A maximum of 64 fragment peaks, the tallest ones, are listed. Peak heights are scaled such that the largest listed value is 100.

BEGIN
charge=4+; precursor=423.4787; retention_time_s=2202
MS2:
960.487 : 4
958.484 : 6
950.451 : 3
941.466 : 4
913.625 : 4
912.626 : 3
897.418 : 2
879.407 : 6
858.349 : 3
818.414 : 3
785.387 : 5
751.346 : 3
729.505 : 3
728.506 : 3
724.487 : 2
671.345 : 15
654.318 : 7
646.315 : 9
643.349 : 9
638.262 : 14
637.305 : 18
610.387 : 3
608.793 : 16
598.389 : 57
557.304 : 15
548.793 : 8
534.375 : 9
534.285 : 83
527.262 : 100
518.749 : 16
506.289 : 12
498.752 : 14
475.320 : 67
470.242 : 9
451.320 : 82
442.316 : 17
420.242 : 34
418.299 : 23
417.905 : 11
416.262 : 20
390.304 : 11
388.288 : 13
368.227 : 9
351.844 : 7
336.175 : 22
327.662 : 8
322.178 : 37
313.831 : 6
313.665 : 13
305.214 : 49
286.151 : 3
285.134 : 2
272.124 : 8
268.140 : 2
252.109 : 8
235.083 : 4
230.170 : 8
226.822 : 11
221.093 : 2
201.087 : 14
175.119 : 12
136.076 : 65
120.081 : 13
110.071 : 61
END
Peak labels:
- 175.12: y1 +R
- 416.26: y3 +LQ
- 646.32: y5 +DD
- 268.14: y6+++ +R
- 470.24: y7++ +H
- 313.83: y7+++
- 498.75: y8++ +G
- 527.26: y9++ +G
- 351.84: y9+++
- 608.79: y10++ +Y
- 637.31: y11++ +G
- 418.30: b1 +(tmtpro)-L
- 475.32: b2 +G
- 286.15: y2-NH3
- 785.39: y6-NH3
- 518.75: y9-NH3++
- 390.30: a1
- 610.39: a3
- 221.09: internal-GY
- 252.11: internal-GGH
- 110.07: immonium H
- 136.08: immonium Y
- 305.21: tag ion
Hits: {"(tmtpro)-LGYGGHRDDLQR": "near certain, 99%"}
Precursor error: -0.9 ppm
Cleavages seen: 9 of 11
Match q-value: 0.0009
Order taken from the database: L10-Q11

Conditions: The digest was prepared with trypsin. Mass spectrometer used: Orbitrap Fusion Lumos.